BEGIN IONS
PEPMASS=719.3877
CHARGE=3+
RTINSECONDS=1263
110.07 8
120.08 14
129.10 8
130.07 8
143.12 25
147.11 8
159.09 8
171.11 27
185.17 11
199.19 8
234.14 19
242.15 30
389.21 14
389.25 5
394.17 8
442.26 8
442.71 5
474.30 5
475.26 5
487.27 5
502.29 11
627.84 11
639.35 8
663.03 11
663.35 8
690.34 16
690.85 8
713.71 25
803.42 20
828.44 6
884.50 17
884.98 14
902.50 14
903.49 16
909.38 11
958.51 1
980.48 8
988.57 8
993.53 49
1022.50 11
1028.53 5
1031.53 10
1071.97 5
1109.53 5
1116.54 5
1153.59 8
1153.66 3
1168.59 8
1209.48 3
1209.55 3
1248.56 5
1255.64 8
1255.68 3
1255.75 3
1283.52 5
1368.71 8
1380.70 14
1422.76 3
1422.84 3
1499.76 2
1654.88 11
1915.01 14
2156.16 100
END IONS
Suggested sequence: GIAFIKFPNHEVQQEAISK (firm)
Modifications: none; Theoretical neutral mass: 2155.1426 Da; Intensity explained: 62%; Bond coverage: 11 of 18; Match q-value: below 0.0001; Residues the ladder does not order: G1-I2, K6-F7, P8-N9, Q13-I17
Identified fragments: {"y1": 147.11, "y2": 234.14, "y7": 803.42, "y8": 902.50, "y9": 1031.53, "y10": 1168.59, "y12++": 690.34, "y14": 1654.88, "y16": 1915.01, "y17++": 993.53, "b2": 171.11, "b3": 242.15, "b4": 389.21, "b9": 988.57, "b11++": 627.84, "y1-H2O": 129.10, "y8-H2O": 884.50, "a2": 143.12, "precursor-NH3+++": 713.71, "precursor": 2156.16, "int KFPN": 487.27, "H immonium": 110.07, "F immonium": 120.08}

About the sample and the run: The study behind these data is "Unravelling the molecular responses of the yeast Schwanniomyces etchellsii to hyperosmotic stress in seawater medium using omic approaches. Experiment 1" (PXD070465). Schwanniomyces etchellsii was grown in freshwater-based (YPD) or seawater-based (SW-YPD) medium and sampled at different growth stages. Proteomes were compared to find molecular features behind its halotolerance. Sample details: organism: Schwanniomyces etchellsii; strain: CECT 11406; material: yeast cells. Protein digestion was performed with trypsin. Note that the instrument was TripleTOF 6600+.